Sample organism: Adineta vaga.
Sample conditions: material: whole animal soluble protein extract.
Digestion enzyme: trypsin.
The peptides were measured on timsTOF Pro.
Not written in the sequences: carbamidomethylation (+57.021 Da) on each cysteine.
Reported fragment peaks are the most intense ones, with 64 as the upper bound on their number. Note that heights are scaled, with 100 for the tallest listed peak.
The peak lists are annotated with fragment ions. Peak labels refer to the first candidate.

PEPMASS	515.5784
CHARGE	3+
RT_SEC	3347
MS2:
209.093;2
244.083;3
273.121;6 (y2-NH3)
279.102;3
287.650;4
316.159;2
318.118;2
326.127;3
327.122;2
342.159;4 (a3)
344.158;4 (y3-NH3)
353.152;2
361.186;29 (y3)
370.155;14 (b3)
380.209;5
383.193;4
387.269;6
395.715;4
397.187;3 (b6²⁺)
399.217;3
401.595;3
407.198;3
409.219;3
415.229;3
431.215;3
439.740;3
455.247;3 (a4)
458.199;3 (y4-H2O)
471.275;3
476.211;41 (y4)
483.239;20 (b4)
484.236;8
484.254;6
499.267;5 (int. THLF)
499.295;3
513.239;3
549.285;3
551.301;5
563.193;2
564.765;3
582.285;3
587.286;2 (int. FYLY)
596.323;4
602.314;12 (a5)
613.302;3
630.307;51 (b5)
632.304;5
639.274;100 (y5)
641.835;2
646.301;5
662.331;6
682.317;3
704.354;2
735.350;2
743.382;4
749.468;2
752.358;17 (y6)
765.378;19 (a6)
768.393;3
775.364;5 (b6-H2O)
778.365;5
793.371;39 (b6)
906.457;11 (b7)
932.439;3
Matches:
- MTHLFYLYDADR 99%
PTMs: none | Molecular formula: C71H101N17O20S | Calculated mass: 1543.7129 Da | Mass error: +0.3 ppm | Share of listed intensity explained: 72% | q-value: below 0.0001